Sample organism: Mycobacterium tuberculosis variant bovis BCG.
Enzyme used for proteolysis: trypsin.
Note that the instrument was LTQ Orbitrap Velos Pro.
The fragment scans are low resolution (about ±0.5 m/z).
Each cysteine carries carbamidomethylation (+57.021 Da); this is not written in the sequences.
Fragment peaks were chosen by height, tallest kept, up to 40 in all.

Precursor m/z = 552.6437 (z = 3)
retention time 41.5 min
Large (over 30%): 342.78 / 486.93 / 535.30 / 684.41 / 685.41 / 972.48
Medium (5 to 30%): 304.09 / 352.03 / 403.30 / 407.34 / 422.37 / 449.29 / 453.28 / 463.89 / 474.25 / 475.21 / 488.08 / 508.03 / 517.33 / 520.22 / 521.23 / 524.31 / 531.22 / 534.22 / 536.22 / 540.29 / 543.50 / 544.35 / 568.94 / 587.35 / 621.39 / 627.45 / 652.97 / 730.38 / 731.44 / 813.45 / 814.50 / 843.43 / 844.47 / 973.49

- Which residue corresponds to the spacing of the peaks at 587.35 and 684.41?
  The gap comes to 97.06. The residue that fits is proline (P), residue mass 97.05.

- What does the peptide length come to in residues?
  It has 15 residues.

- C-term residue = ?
  Residue: arginine (R).

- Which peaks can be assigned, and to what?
  y2 (304.09); y6 2+ (342.78); b3 (352.03); y3 (403.30); y7 2+ (407.34); b8 2+ (422.37); b4 (449.29); y8 2+ (463.89); y4 (474.25); y4 iso1 (475.21); b9 2+ (486.93); b5 (520.22); b5 iso1 (521.23); b10 2+ (535.30); y10 2+ (568.94); y5 (587.35); b12 2+ (627.45); y12 2+ (652.97); y6 (684.41); y6 iso1 (685.41); b7 (730.38); b7 iso1 (731.44); y7 (813.45); y7 iso1 (814.50); b8 (843.43); b8 iso1 (844.47); b9 (972.48); b9 iso1 (973.49)

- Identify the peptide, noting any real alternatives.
  FGFPAPLLEPLAVER
Match confidence: 0.99